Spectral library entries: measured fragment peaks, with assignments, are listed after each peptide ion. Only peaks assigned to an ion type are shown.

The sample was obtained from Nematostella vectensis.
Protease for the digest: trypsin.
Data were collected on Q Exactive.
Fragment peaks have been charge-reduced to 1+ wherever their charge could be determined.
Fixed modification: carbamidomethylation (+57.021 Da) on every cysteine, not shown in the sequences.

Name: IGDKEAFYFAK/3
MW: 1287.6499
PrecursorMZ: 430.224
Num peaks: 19
120.081 569 imm. F
129.102 999 y1-H2O
130.086 220 y1-NH3
136.076 364 imm. Y
143.118 511 a2
147.113 390 y1
171.113 130 b2
183.113 70 y3²⁺
200.139 75 y2-H2O
201.123 53 y2-NH3
218.150 241 y2
301.151 69 int(GDK)
528.282 175 y4
675.349 132 y5
746.388 289 y6
875.430 245 y7
1003.525 196 y8
1157.557 102 y10-H2O
1175.571 370 y10
Probability correct: 99%

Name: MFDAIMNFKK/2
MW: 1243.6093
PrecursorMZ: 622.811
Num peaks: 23
86.097 999 imm. L/I
87.056 47 imm. N
104.053 328 imm. M
120.081 292 imm. F
129.102 225 y1-H2O
130.087 87 y1-NH3
147.113 130 y1
235.106 66 int(FD-CO)
251.121 612 a2
263.103 44 int(FD)
275.208 42 y2
279.117 101 b2
300.156 42 int(DAI)
334.139 36 int(FDA)
394.144 117 b3
422.275 36 y3
465.179 50 b4
536.320 43 y4
667.359 148 y5
780.445 72 y6
851.478 126 y7
966.507 290 y8
1113.569 108 y9
Probability correct: 99%